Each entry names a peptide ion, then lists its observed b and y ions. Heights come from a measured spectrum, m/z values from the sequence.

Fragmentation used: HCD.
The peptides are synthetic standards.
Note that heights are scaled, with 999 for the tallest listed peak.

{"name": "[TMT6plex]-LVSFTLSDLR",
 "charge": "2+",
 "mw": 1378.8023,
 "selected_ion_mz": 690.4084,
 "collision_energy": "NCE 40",
 "ions": [[175.119, 460, "y1"], [288.203, 999, "y2"], [343.254, 470, "b1"], [403.230, 30, "y3"], [442.323, 240, "b2"], [490.262, 20, "y4"], [529.355, 140, "b3"], [603.346, 30, "y5"], [676.423, 110, "b4"], [704.394, 40, "y6"], [777.471, 160, "b5"], [851.462, 30, "y7"], [890.555, 30, "b6"], [938.494, 110, "y8"], [977.587, 20, "b7"], [1037.563, 120, "y9"], [1092.614, 160, "b8"], [1205.698, 30, "b9"]]}

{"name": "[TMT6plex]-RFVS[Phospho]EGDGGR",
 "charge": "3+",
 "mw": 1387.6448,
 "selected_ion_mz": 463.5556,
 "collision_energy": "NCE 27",
 "ions": [[175.119, 230, "y1"], [193.639, 130, "b1^2"], [232.140, 529, "y2"], [267.173, 180, "b2^2"], [289.162, 999, "y3"], [316.708, 320, "b3^2"], [400.207, 100, "b4^2"], [461.210, 579, "y5"], [464.728, 120, "b5^2"], [493.239, 80, "b6^2"], [550.752, 529, "b7^2"], [590.253, 390, "y6"], [607.774, 60, "b9^2"], [757.251, 60, "y7"]]}

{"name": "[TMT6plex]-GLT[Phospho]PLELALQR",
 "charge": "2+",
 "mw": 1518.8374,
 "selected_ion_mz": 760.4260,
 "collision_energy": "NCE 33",
 "ions": [[175.119, 140, "y1"], [287.192, 60, "b1"], [400.276, 110, "b2"], [416.262, 20, "y3"], [487.299, 30, "y4"], [581.290, 150, "b3"], [600.383, 140, "y5"], [729.425, 50, "y6"], [920.469, 50, "b6"], [939.562, 999, "y8"], [1104.590, 20, "b8"]]}

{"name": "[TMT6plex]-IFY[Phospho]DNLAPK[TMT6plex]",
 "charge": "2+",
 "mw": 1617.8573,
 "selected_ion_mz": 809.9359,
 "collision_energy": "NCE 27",
 "ions": [[343.254, 280, "b1"], [376.276, 80, "y1"], [473.328, 999, "y2"], [490.323, 70, "b2"], [544.366, 190, "y3"], [657.450, 40, "y4"], [733.352, 40, "b3"], [771.493, 230, "y5"], [848.379, 250, "b4"], [886.520, 30, "y6"], [962.422, 60, "b5"], [1075.506, 130, "b6"], [1129.549, 40, "y7"], [1146.543, 350, "b7"], [1243.596, 20, "b8"], [1276.618, 80, "y8"]]}

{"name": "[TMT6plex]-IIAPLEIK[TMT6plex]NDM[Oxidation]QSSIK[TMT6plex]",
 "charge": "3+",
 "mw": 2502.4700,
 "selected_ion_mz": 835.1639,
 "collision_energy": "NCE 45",
 "ions": [[343.254, 999, "b1"], [376.276, 380, "y1"], [456.338, 619, "b2"], [489.360, 130, "y2"], [527.375, 470, "b3"], [576.392, 150, "y3"], [624.428, 30, "b4"], [663.424, 140, "y4"], [668.952, 20, "b8^2"], [725.974, 20, "b9^2"], [737.512, 70, "b5"], [783.487, 50, "b10^2"], [791.482, 50, "y5"], [866.555, 140, "b6"], [979.639, 40, "b7"]]}

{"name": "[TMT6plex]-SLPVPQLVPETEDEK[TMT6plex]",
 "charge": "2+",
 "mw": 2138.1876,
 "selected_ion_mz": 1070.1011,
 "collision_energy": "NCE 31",
 "ions": [[317.202, 150, "b1"], [376.276, 90, "y1"], [430.286, 639, "b2"], [505.318, 250, "y2"], [527.339, 90, "b3"], [620.345, 70, "y3"], [626.407, 919, "b4"], [749.388, 30, "y4"], [757.401, 150, "y11^2"], [850.436, 80, "y5"], [851.519, 80, "b6"], [855.462, 60, "y13^2"], [912.004, 70, "y14^2"], [964.603, 180, "b7"], [979.478, 10, "y6"], [1063.671, 490, "b8"], [1076.531, 999, "y7"], [1175.599, 150, "y8"], [1288.683, 80, "y9"], [1390.814, 10, "b11"], [1416.742, 20, "y10"], [1513.795, 659, "y11"], [1519.857, 10, "b12"], [1612.863, 20, "y12"], [1634.884, 70, "b13"], [1709.916, 270, "y13"], [1763.927, 10, "b14"], [1823.000, 20, "y14"]]}

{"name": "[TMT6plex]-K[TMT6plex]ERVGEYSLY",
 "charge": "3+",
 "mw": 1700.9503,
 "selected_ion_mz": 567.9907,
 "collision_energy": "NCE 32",
 "ions": [[182.081, 529, "y1"], [294.218, 20, "b1^2"], [295.165, 130, "y2"], [358.739, 20, "b2^2"], [436.790, 20, "b3^2"], [579.356, 140, "b6^2"], [660.887, 160, "b7^2"], [704.403, 999, "b8^2"], [760.945, 390, "b9^2"]]}

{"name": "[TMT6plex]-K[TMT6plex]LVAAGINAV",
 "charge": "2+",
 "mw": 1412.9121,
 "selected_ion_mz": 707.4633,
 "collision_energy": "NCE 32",
 "ions": [[118.086, 10, "y1"], [189.123, 40, "y2"], [303.166, 60, "y3"], [471.331, 160, "b5^2"], [499.842, 639, "b6^2"], [556.384, 480, "b7^2"], [587.428, 40, "b1"], [613.405, 999, "b8^2"], [648.924, 470, "b9^2"], [700.512, 30, "b2"], [799.581, 50, "b3"], [870.618, 50, "b4"], [941.655, 40, "b5"], [998.676, 80, "b6"], [1111.760, 60, "b7"], [1225.803, 10, "b8"]]}

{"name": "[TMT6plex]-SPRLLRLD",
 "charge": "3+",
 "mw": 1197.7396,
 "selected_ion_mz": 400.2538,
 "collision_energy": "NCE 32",
 "ions": [[134.045, 283, "y1"], [247.129, 135, "y2"], [285.682, 648, "b3^2"], [315.203, 40, "y5^2"], [317.202, 999, "b1"], [342.224, 378, "b4^2"], [393.253, 40, "y6^2"], [398.766, 486, "b5^2"], [403.230, 337, "y3"], [414.255, 13, "b2"], [441.780, 324, "y7^2"], [476.816, 94, "b6^2"], [516.314, 756, "y4"], [570.356, 40, "b3"], [629.398, 621, "y5"]]}

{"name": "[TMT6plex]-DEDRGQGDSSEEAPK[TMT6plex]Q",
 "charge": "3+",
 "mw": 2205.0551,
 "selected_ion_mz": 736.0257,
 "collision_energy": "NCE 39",
 "ions": [[147.076, 57, "y1"], [301.197, 114, "y3^2"], [336.716, 29, "y4^2"], [345.197, 342, "b1"], [373.188, 114, "b4^2"], [401.698, 57, "b5^2"], [465.728, 43, "b6^2"], [474.240, 143, "b2"], [494.238, 43, "b7^2"], [504.334, 143, "y2"], [551.752, 999, "b8^2"], [589.267, 385, "b3"], [595.268, 43, "b9^2"], [601.387, 814, "y3"], [638.784, 43, "b10^2"], [672.424, 300, "y4"], [703.305, 200, "b11^2"], [745.368, 43, "b4"], [767.826, 328, "b12^2"], [801.467, 86, "y5"], [803.345, 143, "b13^2"], [809.405, 200, "y13^2"], [851.871, 29, "b14^2"], [866.919, 43, "y14^2"], [930.509, 43, "y6"], [931.440, 100, "y15^2"], [1102.496, 86, "b8"], [1104.573, 143, "y8"], [1405.603, 29, "b11"], [1461.702, 29, "y12"], [1534.646, 71, "b12"], [1605.683, 29, "b13"]]}

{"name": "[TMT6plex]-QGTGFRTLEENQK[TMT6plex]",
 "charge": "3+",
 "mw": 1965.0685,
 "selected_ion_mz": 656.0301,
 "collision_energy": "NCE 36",
 "ions": [[120.081, 240, "imm F"], [252.671, 20, "y2^2"], [309.692, 30, "y3^2"], [358.229, 759, "b1"], [376.276, 999, "y1"], [415.250, 170, "b2"], [438.748, 440, "b6^2"], [489.272, 130, "b7^2"], [504.334, 430, "y2"], [516.298, 230, "b3"], [545.814, 90, "b8^2"], [573.319, 390, "b4"], [610.335, 490, "b9^2"], [618.377, 729, "y3"], [623.851, 60, "y8^2"], [674.857, 350, "b10^2"], [697.385, 30, "y9^2"], [720.388, 250, "b5"], [725.896, 100, "y10^2"], [731.878, 170, "b11^2"], [747.420, 559, "y4"], [776.420, 80, "y11^2"], [795.907, 150, "b12^2"], [804.931, 959, "y12^2"], [876.462, 370, "y5"], [989.547, 130, "y6"], [1090.594, 140, "y7"]]}

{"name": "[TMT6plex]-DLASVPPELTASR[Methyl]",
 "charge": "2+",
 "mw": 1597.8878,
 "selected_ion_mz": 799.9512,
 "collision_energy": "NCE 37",
 "ions": [[189.135, 440, "y1"], [276.167, 50, "y2"], [345.197, 949, "b1"], [347.204, 80, "y3"], [394.219, 20, "y7^2"], [442.745, 40, "y8^2"], [448.251, 40, "y4"], [458.281, 450, "b2"], [529.318, 450, "b3"], [561.336, 160, "y5"], [616.350, 999, "b4"], [690.378, 20, "y6"], [715.419, 619, "b5"], [787.431, 110, "y7"], [884.484, 599, "y8"], [983.552, 60, "y9"], [1038.567, 20, "b8"], [1070.584, 80, "y10"], [1141.621, 70, "y11"], [1254.705, 30, "y12"]]}

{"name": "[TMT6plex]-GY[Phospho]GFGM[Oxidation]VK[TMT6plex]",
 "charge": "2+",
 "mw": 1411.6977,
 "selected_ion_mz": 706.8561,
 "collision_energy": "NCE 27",
 "ions": [[376.276, 999, "y1"], [475.344, 300, "y2"], [530.221, 280, "b2"], [679.401, 150, "y4"], [734.311, 250, "b4"], [791.333, 180, "b5"], [938.368, 220, "b6"], [1037.437, 390, "b7"]]}

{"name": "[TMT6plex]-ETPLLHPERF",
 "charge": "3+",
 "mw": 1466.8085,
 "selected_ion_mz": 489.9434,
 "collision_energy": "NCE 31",
 "ions": [[166.086, 10, "y1"], [274.645, 20, "y4^2"], [322.187, 50, "y2"], [343.174, 110, "y5^2"], [359.213, 40, "b1"], [451.230, 20, "y3"], [460.260, 280, "b2"], [460.774, 50, "b6^2"], [504.785, 20, "y8^2"], [548.283, 999, "y4"], [557.313, 20, "b3"], [670.397, 609, "b4"], [685.342, 270, "y5"], [783.481, 569, "b5"], [798.426, 90, "y6"], [911.510, 10, "y7"], [1008.562, 20, "y8"]]}